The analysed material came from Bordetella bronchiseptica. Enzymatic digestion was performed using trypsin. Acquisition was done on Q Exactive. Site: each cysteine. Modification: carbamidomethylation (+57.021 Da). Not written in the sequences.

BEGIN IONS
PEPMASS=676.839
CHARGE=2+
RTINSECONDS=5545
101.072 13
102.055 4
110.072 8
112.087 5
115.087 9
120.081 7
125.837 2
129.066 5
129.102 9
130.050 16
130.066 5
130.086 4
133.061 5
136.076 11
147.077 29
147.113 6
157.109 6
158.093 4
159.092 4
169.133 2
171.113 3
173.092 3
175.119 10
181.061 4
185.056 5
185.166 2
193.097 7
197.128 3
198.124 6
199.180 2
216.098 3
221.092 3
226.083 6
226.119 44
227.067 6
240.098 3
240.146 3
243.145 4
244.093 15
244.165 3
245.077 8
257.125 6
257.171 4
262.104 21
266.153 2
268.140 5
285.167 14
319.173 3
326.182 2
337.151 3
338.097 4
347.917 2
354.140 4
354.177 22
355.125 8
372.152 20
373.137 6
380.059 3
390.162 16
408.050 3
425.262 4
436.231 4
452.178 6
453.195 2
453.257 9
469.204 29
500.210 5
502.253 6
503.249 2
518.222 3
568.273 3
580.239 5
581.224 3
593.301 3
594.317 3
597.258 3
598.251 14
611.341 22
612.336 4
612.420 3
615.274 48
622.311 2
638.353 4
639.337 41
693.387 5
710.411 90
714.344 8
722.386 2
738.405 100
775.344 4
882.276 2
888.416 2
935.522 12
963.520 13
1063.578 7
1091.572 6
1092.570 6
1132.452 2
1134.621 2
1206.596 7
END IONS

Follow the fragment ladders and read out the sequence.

The uncharged mass of the precursor at m/z 676.839 (2+) is 1351.663 Da.

y ladder, starting at 19.018 for water plus a proton, read from the C-terminus:
y1 147.077: +128.059 = Q
y2 262.104: +115.027 = D
y3 390.162: +128.058 = Q
y4 518.222: +128.060 = Q
y5 615.274: +97.052 = P
y6 714.344: +99.070 = V
Last y ion to MH+: 638.33 = an unassigned stretch

The b-ion series, read from the N-terminus, with a start of 1.007 (one proton):
b2 285.167: +284.160 = a gap that fits Q + R (order open)
b4 453.257: +168.090 = a gap that fits A + P (order open)
b5 639.337: +186.080 = W
b6 738.405: +99.068 = V
b8 963.520: +225.115 = a gap that fits P + Q (order open)
b9 1091.572: +128.052 = Q
b10 1206.596: +115.024 = D
From the final b ion to the full peptide (MH+, water subtracted): 128.06 = Q

What the steps support is (284.160 Da)(168.090 Da)WVPQQDQ; they leave the rest open.

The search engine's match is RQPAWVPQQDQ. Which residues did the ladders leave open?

284.160 = RQ (calculated 284.160)
168.090 = PA (calculated 168.090)
Peptide mass: 1351.663 Da (calculated).

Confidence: high, 99%
What each peak is:
y1 147.077
y2 262.104
y3 390.162
y4 518.222
y5 615.274
y6 714.344
b2 285.167
b4 453.257
b5 639.337
b6 738.405
b8 963.520
b9 1091.572
b10 1206.596
y1-H2O 129.066
y1-NH3 130.050
y2-H2O 244.093
y2-NH3 245.077
y3-H2O 372.152
y3-NH3 373.137
y4-H2O 500.210
y5-H2O 597.258
y5-NH3 598.251
b2-NH3 268.140
b4-NH3 436.231
b5-NH3 622.311
a2 257.171
a4 425.262
a5 611.341
a6 710.411
a8 935.522
a9 1063.578
internal VP-CO 169.133
internal VP 197.128
internal QP-CO 198.124
internal QP 226.119
internal QQ 257.125
internal PQQ 354.177
internal PQQD 469.204
immonium Q 101.072
immonium R-NH3 112.087
immonium W 159.092
b9 13C 1092.570